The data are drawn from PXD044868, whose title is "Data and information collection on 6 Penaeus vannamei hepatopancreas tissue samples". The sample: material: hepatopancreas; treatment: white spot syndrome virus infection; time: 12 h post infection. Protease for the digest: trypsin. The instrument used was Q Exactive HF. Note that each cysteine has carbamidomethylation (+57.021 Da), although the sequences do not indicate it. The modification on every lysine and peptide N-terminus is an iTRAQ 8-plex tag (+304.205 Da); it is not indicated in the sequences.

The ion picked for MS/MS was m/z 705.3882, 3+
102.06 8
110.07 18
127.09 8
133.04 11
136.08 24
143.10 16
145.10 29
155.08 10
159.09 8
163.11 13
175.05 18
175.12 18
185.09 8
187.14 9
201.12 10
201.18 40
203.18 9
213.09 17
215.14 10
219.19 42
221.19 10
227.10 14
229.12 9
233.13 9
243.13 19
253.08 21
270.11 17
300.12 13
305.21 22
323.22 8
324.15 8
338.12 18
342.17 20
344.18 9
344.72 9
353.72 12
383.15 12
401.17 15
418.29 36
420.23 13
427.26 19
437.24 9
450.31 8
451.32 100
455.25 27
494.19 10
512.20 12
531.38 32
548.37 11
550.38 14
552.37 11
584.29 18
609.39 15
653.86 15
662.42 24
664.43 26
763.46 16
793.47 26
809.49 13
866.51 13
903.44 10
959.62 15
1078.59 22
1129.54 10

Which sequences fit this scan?
1) LIMFGPDICGPGTK [99%]

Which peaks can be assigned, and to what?
mz,ion
133.04,Imm-C(cam)
270.11,int. GPD
305.21,intact tag
344.72,y4-H2O++
353.72,y4++
418.29,b1+
451.32,y1+
531.38,b2+
552.37,y2+
609.39,y3+
662.42,b3+
763.46,y5+
809.49,b4+
866.51,b5+
1078.59,b7+

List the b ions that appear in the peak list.
b1, b2, b3, b4, b5 and b7.

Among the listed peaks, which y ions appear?
y1, y2, y3, y4 and y5.

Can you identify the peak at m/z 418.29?
The signal at m/z 418.29 corresponds to b1+, namely the first residue (L), charge 1+.

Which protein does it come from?
Calreticulin (C7M84_018666, A0A3R7PYG5), residues 127 to 140 (shared; other genes: 1).